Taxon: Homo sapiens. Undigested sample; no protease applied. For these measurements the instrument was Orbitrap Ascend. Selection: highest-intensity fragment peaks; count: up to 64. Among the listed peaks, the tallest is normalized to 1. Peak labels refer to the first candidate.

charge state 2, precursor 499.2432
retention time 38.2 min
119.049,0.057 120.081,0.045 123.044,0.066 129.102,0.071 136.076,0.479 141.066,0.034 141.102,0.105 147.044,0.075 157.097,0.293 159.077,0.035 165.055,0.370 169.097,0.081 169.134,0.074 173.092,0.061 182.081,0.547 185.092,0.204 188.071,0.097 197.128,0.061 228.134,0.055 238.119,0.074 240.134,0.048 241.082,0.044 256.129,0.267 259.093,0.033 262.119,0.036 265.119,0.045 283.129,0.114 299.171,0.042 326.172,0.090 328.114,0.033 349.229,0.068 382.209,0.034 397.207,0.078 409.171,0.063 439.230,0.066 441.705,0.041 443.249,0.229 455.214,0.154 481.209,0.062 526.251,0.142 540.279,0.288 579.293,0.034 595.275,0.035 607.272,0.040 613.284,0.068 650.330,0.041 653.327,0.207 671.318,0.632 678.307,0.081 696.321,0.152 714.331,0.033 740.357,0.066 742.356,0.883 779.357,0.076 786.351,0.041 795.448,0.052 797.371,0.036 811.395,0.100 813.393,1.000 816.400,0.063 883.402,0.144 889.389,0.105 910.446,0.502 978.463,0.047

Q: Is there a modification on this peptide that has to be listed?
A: No reportable modification.

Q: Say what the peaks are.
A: {"182.08": "y1 +Y", "439.23": "y3 +TR", "540.28": "y4 +T", "671.32": "y5 +M", "742.36": "y6 +A", "813.39": "y7 +A", "910.45": "y8 +P", "185.09": "b2 +SP", "256.13": "b3 +A", "816.40": "b8", "238.12": "b3-H2O", "157.10": "a2", "228.13": "a3", "141.10": "internal-PA-CO", "169.10": "internal-PA", "240.13": "internal-PAA", "136.08": "imm(Y)"}

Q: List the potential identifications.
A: SPAAMTTRY
Match confidence: 0.90
Alternatives: SPAAMTRTY (0.05)
These differ by one swap of neighbours.